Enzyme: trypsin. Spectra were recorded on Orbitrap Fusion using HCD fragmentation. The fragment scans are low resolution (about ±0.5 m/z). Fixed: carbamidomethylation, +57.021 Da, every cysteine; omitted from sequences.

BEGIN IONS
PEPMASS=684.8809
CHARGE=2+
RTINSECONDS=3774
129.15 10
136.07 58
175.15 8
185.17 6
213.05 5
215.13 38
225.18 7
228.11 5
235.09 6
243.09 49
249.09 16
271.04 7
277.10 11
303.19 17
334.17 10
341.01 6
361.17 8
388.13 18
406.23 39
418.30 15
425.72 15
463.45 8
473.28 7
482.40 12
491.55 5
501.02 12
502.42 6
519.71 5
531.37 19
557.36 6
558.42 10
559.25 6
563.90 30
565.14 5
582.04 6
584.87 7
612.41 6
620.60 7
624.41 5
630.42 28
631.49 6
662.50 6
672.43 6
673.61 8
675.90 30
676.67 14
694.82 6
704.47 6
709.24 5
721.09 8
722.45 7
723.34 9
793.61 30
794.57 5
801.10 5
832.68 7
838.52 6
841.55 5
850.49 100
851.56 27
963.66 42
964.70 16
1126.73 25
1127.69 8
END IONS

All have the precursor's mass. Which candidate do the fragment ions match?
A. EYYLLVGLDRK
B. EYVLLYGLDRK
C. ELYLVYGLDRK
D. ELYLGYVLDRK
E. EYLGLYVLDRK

D
Matched b and y ions stand at 5 for A, 5 for B, 14 for C, 16 for D and 11 for E.

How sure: high, 99%
Interpreted peaks: 850.49 y7, 136.07 Y immonium, 243.09 b2, 963.66 y8, 406.23 b3, 215.13 a2, 793.61 y6, 563.90 y9 2+, 675.90 precursor-H2O 2+, 630.42 y5, 851.56 y7 13C, 1126.73 y9, 531.37 y4, 388.13 b3-H2O, 303.19 y2, 964.70 y8 13C, 418.30 y3, 425.72 y7 2+, 482.40 y8 2+, 129.15 y1-H2O, 558.42 b5-H2O, 1127.69 y9 13C, 620.60 y10 2+, 225.18 b2-H2O, 612.41 y5-H2O, 838.52 b7, 631.49 y5 13C, 794.57 y6 13C